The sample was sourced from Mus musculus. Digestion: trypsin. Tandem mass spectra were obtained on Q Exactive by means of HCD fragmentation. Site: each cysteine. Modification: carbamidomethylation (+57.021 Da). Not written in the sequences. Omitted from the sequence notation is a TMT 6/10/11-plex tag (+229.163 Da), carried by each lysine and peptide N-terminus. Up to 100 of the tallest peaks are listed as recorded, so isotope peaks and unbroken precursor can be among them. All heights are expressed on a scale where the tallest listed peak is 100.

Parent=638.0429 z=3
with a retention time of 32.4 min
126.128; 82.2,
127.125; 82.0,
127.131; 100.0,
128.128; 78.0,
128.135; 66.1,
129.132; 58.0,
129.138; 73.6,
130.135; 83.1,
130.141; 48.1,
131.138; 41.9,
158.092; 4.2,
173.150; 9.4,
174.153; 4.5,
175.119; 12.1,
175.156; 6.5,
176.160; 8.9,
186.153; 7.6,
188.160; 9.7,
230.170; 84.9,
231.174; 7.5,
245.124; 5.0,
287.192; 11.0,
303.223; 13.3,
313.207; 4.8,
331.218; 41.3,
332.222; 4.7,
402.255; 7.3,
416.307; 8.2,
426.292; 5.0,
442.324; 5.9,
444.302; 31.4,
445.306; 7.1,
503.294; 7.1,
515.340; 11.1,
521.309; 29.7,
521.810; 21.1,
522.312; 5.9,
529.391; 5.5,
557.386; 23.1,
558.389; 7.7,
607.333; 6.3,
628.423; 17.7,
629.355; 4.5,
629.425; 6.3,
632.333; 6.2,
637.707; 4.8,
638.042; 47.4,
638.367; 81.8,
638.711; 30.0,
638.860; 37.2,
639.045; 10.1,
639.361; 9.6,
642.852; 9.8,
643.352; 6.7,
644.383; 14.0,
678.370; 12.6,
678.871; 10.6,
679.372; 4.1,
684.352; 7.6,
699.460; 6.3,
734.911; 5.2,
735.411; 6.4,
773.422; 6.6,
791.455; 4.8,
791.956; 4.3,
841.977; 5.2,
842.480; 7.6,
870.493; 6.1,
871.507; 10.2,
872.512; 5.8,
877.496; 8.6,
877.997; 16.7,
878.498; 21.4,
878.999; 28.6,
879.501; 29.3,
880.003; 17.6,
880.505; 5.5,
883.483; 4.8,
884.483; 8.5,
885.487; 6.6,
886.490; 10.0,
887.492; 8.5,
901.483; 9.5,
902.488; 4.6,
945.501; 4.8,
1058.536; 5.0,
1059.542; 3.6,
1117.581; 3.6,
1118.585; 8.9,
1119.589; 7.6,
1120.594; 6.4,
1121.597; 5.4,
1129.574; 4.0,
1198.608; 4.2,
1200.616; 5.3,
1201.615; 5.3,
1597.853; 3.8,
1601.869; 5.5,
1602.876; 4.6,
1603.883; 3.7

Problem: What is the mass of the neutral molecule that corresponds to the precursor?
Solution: 1911.107 Da, which is the difference m/z − 1.00728 multiplied by 3.

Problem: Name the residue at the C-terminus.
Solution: Residue: arginine (R).

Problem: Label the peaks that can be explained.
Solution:
  175.119 y1 +R
  444.302 y3 +LR
  515.340 y4 +A
  628.423 y5 +L
  699.460 y6 +A
  331.218 b1 +T
  607.333 b8++
  642.852 b9++ +A
  734.911 b11++ +LA
  791.455 b12++ +L
  158.092 y1-NH3
  313.207 y2-H2O
  426.292 y3-H2O
  303.223 a1
  638.042 precursor+++
  230.170 whole tag
  126.128 reporter ion
  127.125 reporter ion
  127.131 reporter ion
  128.128 reporter ion
  128.135 reporter ion
  129.132 reporter ion
  129.138 reporter ion
  130.135 reporter ion
  130.141 reporter ion
  131.138 reporter ion
  231.174 whole tag iso1
  332.222 b1 iso1
  445.306 y3 iso1
  629.425 y5 iso1
  643.352 b9++ iso1
  735.411 b11++ iso1
  791.956 b12++ iso1

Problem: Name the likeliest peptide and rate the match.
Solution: TELQRMQPALALRR, 98%